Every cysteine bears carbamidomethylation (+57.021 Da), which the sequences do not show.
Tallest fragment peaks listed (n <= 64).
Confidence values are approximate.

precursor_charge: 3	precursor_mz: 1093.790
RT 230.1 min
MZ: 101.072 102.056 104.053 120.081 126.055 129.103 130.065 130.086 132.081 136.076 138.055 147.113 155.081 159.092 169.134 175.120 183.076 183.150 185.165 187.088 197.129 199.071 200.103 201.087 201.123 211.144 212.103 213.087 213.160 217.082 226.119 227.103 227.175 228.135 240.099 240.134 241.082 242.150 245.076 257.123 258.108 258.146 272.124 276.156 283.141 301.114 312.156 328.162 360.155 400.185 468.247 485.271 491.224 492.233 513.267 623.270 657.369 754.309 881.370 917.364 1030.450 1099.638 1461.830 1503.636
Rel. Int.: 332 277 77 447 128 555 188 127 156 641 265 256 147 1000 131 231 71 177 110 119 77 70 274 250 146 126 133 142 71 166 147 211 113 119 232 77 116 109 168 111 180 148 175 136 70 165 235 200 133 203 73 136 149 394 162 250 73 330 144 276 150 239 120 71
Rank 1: AQQYYFDAAEAEAWMSEQELYMMSEEK selected as M+1 (strong)
Molecular formula: C144H204N32O50S3 | Measured neutral mass: 3278.348 Da (M+1 peak) | Order not shown by the fragments: A1-Q2, Y5-M15, S16-E19, L20-Y21, S24-E25
Peaks accounted for: 147.113 y1; 276.156 y2; 492.233 y4; 623.270 y5; 754.309 y6; 1030.450 y8; 1503.636 y12; 200.103 b2; 328.162 b3; 491.224 b4; 129.103 y1-H2O; 130.086 y1-NH3; 258.146 y2-H2O; 183.076 b2-NH3; 258.108 internal DAA; 272.124 internal AAE; 101.072 imm. Q; 102.056 imm. E; 104.053 imm. M; 120.081 imm. F; 136.076 imm. Y; 159.092 imm. W

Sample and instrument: This one is from Homo sapiens. Recorded for this sample: material: peripheral blood mononuclear cells; treatment: inflammatory stimulation; extract: nuclear proteins; method: Q Exactive LC-MS/MS. The proteins had been digested by trypsin. Fragmentation was carried out by HCD.